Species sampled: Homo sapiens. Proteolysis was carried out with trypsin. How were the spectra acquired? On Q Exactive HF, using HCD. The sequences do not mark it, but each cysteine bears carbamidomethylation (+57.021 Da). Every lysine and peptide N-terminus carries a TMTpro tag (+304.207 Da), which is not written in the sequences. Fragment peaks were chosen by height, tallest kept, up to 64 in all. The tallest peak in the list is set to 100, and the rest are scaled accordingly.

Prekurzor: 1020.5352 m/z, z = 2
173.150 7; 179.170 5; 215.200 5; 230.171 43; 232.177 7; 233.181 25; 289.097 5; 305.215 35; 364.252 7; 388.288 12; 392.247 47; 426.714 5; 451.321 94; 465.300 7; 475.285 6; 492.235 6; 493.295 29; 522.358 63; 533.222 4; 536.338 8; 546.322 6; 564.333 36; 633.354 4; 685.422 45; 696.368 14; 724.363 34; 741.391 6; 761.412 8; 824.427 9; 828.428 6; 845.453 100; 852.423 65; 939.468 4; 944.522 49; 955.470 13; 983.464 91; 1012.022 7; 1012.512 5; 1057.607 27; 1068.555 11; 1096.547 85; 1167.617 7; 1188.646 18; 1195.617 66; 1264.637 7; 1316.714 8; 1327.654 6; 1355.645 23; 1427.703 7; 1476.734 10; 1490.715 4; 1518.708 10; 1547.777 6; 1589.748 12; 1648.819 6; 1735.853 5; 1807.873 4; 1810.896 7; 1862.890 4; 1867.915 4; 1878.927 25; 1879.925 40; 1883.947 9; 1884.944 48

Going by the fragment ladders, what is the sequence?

For precursor m/z 1020.5352 and charge 2+: neutral mass 2039.056 Da.

y ions: C-terminus first, starting mass water plus a proton (19.018):
y1 451.321: +432.303 = K(+304.21)
y2 522.358: +71.037 = A
y3 685.422: +163.064 = Y
y4 845.453: +160.031 = C(+57.02)
y5 944.522: +99.069 = V
y6 1057.607: +113.085 = L/I
y7 1188.646: +131.039 = M
y8 1316.714: +128.068 = Q
y9 1476.734: +160.020 = C(+57.02)
y10 1547.777: +71.043 = A
y11 1648.819: +101.042 = T
Difference between MH+ and the last y ion: 391.24 = S with the terminal +304.21

b ladder as read from the N-terminus, with a proton (1.007) as the base:
b1 392.247: +391.240 = S with the terminal +304.21
b2 493.295: +101.048 = T
b3 564.333: +71.038 = A
b4 724.363: +160.030 = C(+57.02)
b5 852.423: +128.060 = Q
b6 983.464: +131.041 = M
b7 1096.547: +113.083 = L/I
b8 1195.617: +99.070 = V
b9 1355.645: +160.028 = C(+57.02)
b10 1518.708: +163.063 = Y
b11 1589.748: +71.040 = A
Remainder from the last b ion to MH+ minus water: 432.30 = K(+304.21)

The spectrum matches STACQMLVCYAK, whose calculated mass is 2039.050 Da. The masses do not tell L from I, so that choice is not read from the ladders.

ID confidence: firm
Identified fragments:
845.453 → y4
451.321 → y1
983.464 → b6
1096.547 → b7
1195.617 → b8
852.423 → b5
522.358 → y2
944.522 → y5
392.247 → b1
685.422 → y3
564.333 → b3
305.215 → cleaved tag
724.363 → b4
493.295 → b2
1057.607 → y6
1355.645 → b9
1188.646 → y7
696.368 → a4
955.470 → a6
1589.748 → b11
1068.555 → a7
1476.734 → y9
1518.708 → b10
824.427 → a5
536.338 → a3
1316.714 → y8
1012.022 → precursor-NH3^2
364.252 → a1
1167.617 → a8
465.300 → a2
1547.777 → y10
1327.654 → a9
546.322 → b3-H2O
475.285 → b2-H2O
1648.819 → y11
828.428 → y4-NH3
289.097 → internal-CQ
1490.715 → a10
533.222 → internal-CQML